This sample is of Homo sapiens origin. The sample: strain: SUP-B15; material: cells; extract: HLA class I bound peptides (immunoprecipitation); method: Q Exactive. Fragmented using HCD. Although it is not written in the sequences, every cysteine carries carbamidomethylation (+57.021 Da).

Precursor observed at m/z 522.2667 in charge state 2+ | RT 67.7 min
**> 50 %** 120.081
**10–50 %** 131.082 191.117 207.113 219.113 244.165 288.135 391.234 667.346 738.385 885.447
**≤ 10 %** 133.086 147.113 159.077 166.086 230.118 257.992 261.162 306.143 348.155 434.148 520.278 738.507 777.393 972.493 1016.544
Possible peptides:
* ASFAFEFPK	almost certain
Mods: none; Elemental formula: C52H70N10O13; Calculated monoisotopic mass: 1042.5124 Da; Error: +6.2 ppm; Source protein: Inactive tyrosine-protein kinase PRAG1 (PRAG1, Q86YV5); Position in protein: 695-703; Organism: Homo sapiens; Observed mass: 1042.519 Da
Peak identities: 120.081 is imm. F, 131.082 is a2, 147.113 is y1, 159.077 is b2, 191.117 is int FA-28, 219.113 is int FA, 244.165 is y2, 288.135 is b3-18, 306.143 is b3, 348.155 is int AFE, 391.234 is y3, 520.278 is y4, 667.346 is y5, 738.385 is y6, 885.447 is y7, 972.493 is y8